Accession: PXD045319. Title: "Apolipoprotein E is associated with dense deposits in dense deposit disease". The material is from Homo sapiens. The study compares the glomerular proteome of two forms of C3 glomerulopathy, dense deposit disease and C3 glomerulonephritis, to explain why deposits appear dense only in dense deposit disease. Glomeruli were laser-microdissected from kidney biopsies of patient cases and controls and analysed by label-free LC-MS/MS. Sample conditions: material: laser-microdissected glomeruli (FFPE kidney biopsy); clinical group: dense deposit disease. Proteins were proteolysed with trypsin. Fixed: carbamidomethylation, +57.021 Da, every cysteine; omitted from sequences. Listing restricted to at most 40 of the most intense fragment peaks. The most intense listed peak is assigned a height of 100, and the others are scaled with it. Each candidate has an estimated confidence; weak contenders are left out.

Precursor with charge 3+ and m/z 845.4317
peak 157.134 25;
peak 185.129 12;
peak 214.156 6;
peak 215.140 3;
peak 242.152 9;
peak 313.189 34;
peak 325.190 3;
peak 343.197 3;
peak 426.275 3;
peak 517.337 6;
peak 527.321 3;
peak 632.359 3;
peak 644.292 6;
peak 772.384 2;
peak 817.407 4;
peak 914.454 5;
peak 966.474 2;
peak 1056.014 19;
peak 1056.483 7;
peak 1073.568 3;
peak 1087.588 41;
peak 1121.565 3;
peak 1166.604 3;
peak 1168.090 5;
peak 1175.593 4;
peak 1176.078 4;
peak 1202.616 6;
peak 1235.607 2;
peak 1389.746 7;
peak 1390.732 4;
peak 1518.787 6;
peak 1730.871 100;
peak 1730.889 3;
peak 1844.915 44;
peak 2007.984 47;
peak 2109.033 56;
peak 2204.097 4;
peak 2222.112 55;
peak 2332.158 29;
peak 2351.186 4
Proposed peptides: not identified
Neutral mass: 2533.273 Da